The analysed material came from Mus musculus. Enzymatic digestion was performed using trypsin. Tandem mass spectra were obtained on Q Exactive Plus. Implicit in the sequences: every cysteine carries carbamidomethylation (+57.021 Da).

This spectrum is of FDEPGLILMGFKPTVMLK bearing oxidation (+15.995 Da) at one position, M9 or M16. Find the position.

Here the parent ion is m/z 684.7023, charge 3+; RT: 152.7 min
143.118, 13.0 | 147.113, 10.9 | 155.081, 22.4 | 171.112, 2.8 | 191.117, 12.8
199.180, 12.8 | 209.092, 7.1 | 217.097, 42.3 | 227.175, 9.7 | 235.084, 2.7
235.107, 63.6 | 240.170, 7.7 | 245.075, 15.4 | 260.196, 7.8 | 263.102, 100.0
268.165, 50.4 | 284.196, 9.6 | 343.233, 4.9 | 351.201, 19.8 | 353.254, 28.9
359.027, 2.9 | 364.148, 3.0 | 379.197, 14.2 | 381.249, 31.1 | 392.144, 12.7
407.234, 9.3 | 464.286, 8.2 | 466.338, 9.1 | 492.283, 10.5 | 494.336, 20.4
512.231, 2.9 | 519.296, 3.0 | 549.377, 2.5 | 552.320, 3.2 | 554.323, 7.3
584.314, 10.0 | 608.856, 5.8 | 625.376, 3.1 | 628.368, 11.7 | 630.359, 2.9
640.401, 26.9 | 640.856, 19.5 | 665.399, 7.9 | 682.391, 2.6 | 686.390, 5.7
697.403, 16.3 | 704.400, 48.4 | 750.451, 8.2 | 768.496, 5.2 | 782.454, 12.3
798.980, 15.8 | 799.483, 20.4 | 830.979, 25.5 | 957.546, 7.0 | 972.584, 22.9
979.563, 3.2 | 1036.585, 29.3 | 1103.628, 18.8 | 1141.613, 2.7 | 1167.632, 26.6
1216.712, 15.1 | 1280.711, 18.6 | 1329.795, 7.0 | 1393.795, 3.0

The modification is placed on M16, which gives FDEPGLILMGFKPTVM[Oxidation]LK. The modification must be on M16, not on M9, to fit y3 at 407.234, y6 at 704.400 and y9 at 1036.585.

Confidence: confident, 99%
Peak labels:
ion	m/z
b2	263.102
a2	235.107
PGL internal	268.165
y6	704.400
PGLI internal	381.249
y9	1036.585
y6-CH4SO	640.401
y10	1167.632
y15++	830.979
y9-CH4SO	972.584
PG internal	155.081
PGLIL internal	494.336
y15-CH4SO++ iso1	799.483
y11++	640.856
y10-CH4SO	1103.628
y11	1280.711
y12++	697.403
y15-CH4SO++	798.980
DE internal	245.075
y11-CH4SO	1216.712
GL-CO internal	143.118
LI-CO internal	199.180
b3	392.144
y14++	782.454
y1	147.113
y10++	584.314
LI internal	227.175
GLI internal	284.196
y3	407.234
y14-CH4SO++	750.451
y12-CH4SO++	665.399
y2	260.196
y15+++	554.323
y12-CH4SO	1329.795
y11-CH4SO++	608.856
y6-H2O	686.390
y7-CH4SO	768.496
y3-CH4SO	343.233
y8	979.563
y10-CH4SO++	552.320
PGLILM internal	625.376
a3	364.148
y12	1393.795
GL internal	171.112